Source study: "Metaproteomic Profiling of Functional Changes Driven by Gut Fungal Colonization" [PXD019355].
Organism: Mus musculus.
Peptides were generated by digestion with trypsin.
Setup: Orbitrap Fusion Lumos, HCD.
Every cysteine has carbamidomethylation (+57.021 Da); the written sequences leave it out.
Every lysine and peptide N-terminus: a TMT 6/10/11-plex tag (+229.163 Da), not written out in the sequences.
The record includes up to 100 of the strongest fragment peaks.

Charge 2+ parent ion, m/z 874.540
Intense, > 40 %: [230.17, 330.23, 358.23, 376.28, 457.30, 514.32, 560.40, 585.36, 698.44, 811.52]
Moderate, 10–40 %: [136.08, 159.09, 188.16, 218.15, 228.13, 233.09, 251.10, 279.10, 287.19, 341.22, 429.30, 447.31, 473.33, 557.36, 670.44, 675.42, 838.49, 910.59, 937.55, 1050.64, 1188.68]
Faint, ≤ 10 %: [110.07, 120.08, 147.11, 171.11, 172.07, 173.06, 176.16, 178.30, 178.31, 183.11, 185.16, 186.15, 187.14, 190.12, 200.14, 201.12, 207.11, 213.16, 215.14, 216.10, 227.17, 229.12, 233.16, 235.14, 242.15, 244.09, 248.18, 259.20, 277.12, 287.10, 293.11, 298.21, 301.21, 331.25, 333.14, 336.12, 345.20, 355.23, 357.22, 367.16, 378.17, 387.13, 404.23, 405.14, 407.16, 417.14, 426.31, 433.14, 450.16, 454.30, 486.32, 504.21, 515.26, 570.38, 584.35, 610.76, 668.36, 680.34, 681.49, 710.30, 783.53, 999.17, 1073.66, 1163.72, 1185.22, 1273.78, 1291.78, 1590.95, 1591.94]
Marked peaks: 376.28 (y1), 447.31 (y2), 560.40 (y3), 675.42 (y4), 838.49 (y5), 937.55 (y6), 1050.64 (y7), 1163.72 (y8), 1291.78 (y10), 287.19 (b1), 358.23 (b2), 457.30 (b3), 514.32 (b4), 585.36 (b5), 698.44 (b6), 811.52 (b7), 910.59 (b8), 1073.66 (b9), 1188.68 (b10), 1273.78 (y10-H2O), 259.20 (a1), 330.23 (a2), 429.30 (a3), 486.32 (a4), 557.36 (a5), 670.44 (a6), 783.53 (a7), 171.11 (AV internal), 185.16 (LV-CO internal), 201.12 (DI-CO internal), 213.16 (LV internal), 227.17 (LL internal), 228.13 (AVG internal), 229.12 (DI internal), 242.15 (GAL internal), 251.10 (YD-CO internal), 279.10 (YD internal), 298.21 (ALL internal), 341.22 (VGAL internal), 355.23 (GALL internal), 378.17 (VYD internal), 136.08 (imm. Y), 230.17 (whole tag)
What it could be:
  GAVGALLVYDIAK (almost certain)
Elemental formula: C76[13C]8H140N16[15N]2O21
Theoretical neutral mass: 1747.0650 Da
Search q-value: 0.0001